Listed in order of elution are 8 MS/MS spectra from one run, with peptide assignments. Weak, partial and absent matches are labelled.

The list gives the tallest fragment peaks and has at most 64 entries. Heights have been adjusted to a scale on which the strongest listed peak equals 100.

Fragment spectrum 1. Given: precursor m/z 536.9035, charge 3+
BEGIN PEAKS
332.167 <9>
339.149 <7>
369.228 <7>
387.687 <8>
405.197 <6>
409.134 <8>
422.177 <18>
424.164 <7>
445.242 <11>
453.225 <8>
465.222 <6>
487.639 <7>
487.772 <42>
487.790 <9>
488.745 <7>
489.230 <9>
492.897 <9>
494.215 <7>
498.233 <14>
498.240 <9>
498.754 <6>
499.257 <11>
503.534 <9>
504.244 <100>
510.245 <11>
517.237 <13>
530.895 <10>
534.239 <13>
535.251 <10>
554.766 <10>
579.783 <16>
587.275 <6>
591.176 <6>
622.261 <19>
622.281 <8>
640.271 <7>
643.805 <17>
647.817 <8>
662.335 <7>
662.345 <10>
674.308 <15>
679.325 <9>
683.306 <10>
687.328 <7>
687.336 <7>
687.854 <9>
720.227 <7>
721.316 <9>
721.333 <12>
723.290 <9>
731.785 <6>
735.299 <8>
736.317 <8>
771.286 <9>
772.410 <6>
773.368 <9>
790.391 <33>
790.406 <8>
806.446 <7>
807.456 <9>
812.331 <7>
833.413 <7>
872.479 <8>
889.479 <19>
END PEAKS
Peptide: HSGAS(+79.97)AEVQKEEEK
Estimated probability: 95%
Also possible: HS(+79.97)GASAEVQKEEEK, probability 5%
Bonds covered: 7 of 13; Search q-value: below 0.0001; Neutral mass: 1607.689 Da; Residues whose order the peaks leave open: S2-E7
Identified fragments (top candidate): y(3) (405.197), b(5)-H3PO4 (422.177), p-H3PO4+++ (504.244), p-H2O+++ (530.895), y(4) (534.239), y(10)-H3PO4++ (579.783), b(7)-H3PO4 (622.261), y(12)-H3PO4++ (643.805), y(5) (662.335), y(13)-H3PO4++ (687.328), b(7) (720.227), b(8)-H3PO4 (721.333), b(13)-NH3++ (723.290), b(13)++ (731.785), y(13)++ (736.317), y(6)-NH3 (773.368), y(6) (790.391)

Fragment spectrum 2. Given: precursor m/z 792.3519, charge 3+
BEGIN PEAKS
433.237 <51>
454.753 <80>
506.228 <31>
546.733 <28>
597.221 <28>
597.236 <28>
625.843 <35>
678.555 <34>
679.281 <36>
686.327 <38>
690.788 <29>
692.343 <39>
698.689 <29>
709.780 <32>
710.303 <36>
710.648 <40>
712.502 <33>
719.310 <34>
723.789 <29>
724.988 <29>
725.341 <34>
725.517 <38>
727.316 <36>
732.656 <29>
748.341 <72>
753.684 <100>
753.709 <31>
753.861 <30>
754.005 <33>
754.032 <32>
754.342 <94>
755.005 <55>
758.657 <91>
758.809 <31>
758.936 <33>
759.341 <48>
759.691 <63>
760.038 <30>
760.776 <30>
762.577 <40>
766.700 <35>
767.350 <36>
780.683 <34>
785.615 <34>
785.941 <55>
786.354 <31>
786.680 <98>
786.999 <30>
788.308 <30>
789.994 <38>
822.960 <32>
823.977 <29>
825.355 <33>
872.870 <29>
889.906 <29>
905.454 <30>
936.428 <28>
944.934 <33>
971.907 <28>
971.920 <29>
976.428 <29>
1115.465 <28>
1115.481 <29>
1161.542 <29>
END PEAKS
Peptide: DSHEQLNNTSSSS(+79.97)PQHLSAQK
Estimated probability: 50%
Also possible: DSHEQLNNTSSS(+79.97)SPQHLSAQK, probability 15%; DSHEQLNNTSS(+79.97)SSPQHLSAQK, probability 10%; DSHEQLNNTS(+79.97)SSSPQHLSAQK, probability 10%
Neutral mass: 2374.034 Da
Identified fragments (top candidate): y(4) (433.237), y(8)++ (454.753), b(5) (597.221), b(6) (710.303), y(13)++ (719.310), y(19)+++ (724.988), p-H3PO4+++ (759.691), y(14)-H2O++ (767.350), p-H2O+++ (786.354), p-NH3+++ (786.680), y(16)++ (889.906), y(17)-H2O++ (944.934), b(17)++ (971.907)

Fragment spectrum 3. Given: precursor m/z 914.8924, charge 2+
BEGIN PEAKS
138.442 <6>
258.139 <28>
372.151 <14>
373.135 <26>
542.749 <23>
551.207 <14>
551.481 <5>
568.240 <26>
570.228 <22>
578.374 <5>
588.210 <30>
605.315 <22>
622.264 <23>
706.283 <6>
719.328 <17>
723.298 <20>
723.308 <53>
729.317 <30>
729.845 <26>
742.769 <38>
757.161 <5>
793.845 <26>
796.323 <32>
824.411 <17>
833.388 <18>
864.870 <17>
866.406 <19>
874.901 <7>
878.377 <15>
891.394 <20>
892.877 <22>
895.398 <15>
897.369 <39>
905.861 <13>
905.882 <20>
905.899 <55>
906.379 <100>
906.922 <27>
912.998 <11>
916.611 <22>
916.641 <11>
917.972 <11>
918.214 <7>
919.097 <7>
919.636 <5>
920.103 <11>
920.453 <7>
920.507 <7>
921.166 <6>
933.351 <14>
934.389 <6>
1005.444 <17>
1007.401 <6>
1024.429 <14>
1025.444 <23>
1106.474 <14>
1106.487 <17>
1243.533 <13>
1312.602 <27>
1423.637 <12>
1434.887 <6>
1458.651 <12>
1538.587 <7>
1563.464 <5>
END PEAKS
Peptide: NQEDVHTAESISY(+79.97)QK
Estimated probability: 99%
Also possible: none
Bonds covered: 6 of 14; Neutral mass: 1827.770 Da; Residues whose order the peaks leave open: N1-Q2, D4-V5, T7-A8, S10-K15
Identified fragments: b(3) (372.151), internal-QED (373.135), b(5)-H2O (568.240), y(4)-NH3 (588.210), y(10)++ (622.264), b(6)-NH3 (706.283), b(6) (723.308), y(12)++ (729.317), y(13)++ (793.845), b(8) (895.398), p-H2O++ (905.882), p-NH3++ (906.379), y(7) (934.389), b(9)-NH3 (1007.401), b(9) (1024.429), y(9) (1106.474), y(10) (1243.533)

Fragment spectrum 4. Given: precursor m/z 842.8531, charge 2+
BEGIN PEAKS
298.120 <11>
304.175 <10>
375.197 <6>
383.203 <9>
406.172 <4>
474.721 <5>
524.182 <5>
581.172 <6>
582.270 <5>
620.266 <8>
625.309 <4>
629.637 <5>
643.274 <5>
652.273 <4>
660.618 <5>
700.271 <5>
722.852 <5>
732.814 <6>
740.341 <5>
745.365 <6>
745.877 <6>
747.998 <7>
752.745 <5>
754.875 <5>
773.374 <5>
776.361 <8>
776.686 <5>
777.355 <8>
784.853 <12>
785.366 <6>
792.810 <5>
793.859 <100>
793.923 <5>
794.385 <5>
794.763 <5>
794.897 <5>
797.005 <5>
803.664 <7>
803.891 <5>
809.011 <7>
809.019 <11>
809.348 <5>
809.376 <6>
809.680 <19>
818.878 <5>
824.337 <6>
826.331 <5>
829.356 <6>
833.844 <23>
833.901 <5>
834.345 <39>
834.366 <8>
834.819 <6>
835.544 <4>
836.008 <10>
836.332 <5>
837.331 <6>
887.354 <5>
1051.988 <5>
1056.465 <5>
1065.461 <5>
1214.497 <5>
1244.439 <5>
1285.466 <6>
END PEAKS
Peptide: RFS(+79.97)GTAVY(+79.97)ENPQR
Estimated probability: 75%
Also possible: RFSGT(+79.97)AVY(+79.97)ENPQR, probability 10%
Neutral mass: 1683.692 Da
Identified fragments (top candidate): b(2) (304.175), y(3)-NH3 (383.203), y(5)-H2O (625.309), b(6) (700.271), p-H3PO4++ (793.859), p-H2O++ (833.844), p-NH3++ (834.345), y(8) (1056.465), y(10) (1214.497), b(10) (1285.466)

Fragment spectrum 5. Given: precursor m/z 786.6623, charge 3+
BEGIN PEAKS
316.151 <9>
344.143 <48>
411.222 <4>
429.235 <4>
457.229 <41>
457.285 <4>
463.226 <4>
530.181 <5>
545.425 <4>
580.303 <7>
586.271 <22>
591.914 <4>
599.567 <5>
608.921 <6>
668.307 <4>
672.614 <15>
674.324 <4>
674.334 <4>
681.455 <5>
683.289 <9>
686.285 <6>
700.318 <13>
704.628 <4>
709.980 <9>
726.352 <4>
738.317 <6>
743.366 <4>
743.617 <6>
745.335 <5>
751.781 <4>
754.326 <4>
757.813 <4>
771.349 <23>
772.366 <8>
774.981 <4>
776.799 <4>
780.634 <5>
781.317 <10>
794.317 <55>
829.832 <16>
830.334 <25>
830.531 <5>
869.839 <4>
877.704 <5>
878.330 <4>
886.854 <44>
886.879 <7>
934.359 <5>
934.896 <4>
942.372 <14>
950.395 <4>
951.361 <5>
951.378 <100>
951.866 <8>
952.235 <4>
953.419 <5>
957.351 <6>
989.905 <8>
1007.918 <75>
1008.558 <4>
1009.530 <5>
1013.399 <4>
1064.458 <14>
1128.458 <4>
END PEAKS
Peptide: DDIIENAPTTHTEEY(+79.97)SGEEK
Estimated probability: 85%
Also possible: none
Bonds covered: 6 of 19; Neutral mass: 2356.965 Da; Residues whose order the peaks leave open: P8-K20
Identified fragments: a(3) (316.151), b(3) (344.143), a(4) (429.235), b(4) (457.229), b(5) (586.271), b(6)-NH3 (683.289), b(6) (700.318), y(18)+++ (709.980), b(7)-NH3 (754.326), b(7) (771.349), y(13)++ (794.317), y(14)++ (829.832), y(14)++ isotope (830.334), y(15)++ (886.854), y(16)-H2O++ (942.372), y(16)++ (951.378), y(17)++ (1007.918), y(18)++ (1064.458)

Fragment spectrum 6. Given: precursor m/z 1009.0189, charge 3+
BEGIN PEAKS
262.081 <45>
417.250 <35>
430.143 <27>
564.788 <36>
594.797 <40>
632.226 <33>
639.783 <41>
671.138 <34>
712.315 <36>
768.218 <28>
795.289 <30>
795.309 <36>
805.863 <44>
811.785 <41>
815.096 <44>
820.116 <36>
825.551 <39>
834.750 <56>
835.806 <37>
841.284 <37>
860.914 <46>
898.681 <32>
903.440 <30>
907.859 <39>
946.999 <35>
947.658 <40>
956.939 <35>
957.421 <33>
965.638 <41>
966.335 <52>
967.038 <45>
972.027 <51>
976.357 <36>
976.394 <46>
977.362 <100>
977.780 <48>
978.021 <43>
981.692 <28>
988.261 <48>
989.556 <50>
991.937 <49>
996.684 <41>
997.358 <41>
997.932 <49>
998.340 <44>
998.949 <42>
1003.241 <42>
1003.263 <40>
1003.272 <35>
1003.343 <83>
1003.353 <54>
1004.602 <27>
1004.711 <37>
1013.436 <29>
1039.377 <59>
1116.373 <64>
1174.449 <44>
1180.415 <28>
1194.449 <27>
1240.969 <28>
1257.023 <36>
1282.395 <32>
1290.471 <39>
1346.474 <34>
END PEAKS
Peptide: EGM(+15.99)NPSY(+79.97)DEY(+79.97)ADSDEDQHDAYLER
Estimated probability: 35%
Also possible: EGM(+15.99)NPSYDEY(+79.97)ADSDEDQHDAY(+79.97)LER, probability 5%; EGM(+15.99)NPSY(+79.97)DEYADS(+79.97)DEDQHDAYLER, probability 5%
Neutral mass: 3024.035 Da
Identified fragments (top candidate): y(3) (417.250), b(4)-H2O (430.143), b(6) (632.226), y(7) (903.440), y(22)+++ (946.999), p-H3PO4+++ (976.357), p-NH3+++ (1003.343), y(21)++ (1346.474)

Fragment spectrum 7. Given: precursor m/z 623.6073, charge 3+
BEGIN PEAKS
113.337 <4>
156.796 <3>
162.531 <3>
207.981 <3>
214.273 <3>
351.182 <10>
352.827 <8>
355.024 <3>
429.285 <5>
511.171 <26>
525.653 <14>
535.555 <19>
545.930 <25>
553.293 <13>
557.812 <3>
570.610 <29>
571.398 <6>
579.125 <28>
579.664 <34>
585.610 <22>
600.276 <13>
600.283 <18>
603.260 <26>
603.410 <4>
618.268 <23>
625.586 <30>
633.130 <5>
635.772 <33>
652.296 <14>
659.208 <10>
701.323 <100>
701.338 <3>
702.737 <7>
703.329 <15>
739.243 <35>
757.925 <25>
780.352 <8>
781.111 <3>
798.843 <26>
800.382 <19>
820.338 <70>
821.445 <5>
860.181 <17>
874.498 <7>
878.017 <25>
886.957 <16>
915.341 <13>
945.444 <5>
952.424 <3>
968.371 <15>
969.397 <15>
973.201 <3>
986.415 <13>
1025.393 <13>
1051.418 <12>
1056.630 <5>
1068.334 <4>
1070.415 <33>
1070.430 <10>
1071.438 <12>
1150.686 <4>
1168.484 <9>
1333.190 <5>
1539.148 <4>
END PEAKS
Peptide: TKPPEGY(+79.97)DTVTLY(+79.97)PK
Estimated probability: 90%
Also possible: none
Bonds covered: 5 of 14; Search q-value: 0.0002; Neutral mass: 1867.800 Da; Residues whose order the peaks leave open: T1-K2, P3-E5, G6-D8, T9-V10, L12-K15
Identified fragments: b(5) (553.293), y(4) (600.276), y(5) (701.323), y(13)++ (820.338), b(8) (968.371), b(10) (1168.484)

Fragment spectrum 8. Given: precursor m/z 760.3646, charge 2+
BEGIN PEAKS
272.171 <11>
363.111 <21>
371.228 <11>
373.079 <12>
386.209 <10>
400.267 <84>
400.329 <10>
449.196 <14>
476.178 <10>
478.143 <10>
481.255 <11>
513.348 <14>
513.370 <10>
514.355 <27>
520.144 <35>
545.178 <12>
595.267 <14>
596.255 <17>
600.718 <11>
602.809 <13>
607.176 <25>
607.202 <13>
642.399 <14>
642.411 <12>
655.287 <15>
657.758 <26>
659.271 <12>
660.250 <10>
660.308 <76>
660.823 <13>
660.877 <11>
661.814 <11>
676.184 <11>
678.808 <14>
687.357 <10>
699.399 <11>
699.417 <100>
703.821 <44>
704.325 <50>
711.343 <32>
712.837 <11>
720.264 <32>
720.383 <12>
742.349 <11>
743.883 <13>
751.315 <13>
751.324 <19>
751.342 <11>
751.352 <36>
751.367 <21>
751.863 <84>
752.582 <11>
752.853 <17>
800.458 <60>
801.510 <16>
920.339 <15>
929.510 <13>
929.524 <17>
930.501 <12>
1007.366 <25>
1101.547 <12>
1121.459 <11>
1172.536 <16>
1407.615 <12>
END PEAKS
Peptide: LSFY(+79.97)ETGEIPRK
Estimated probability: 99%
Also possible: none
Bonds covered: 9 of 11; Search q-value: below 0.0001; Neutral mass: 1518.715 Da; Residues whose order the peaks leave open: P10-K12
Identified fragments: internal-Y(+79.97)E (373.079), y(3) (400.267), y(4) (513.348), internal-FY(+79.97)E (520.144), internal-SFY(+79.97)E (607.176), y(5) (642.399), y(10)++ (660.308), b(11)-NH3++ (678.808), y(6) (699.417), y(11)++ (703.821), y(11)++ isotope (704.325), b(5) (720.264), p-H2O++ (751.352), p-NH3++ (751.863), y(7) (800.458), y(8) (929.510), b(8) (1007.366), y(9) (1172.536)

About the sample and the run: The sample originates from Homo sapiens. Conditions of this sample: strain: HEK293T; material: cell lysate; extract: TiO2 phosphopeptide enrichment. The digesting enzyme was trypsin.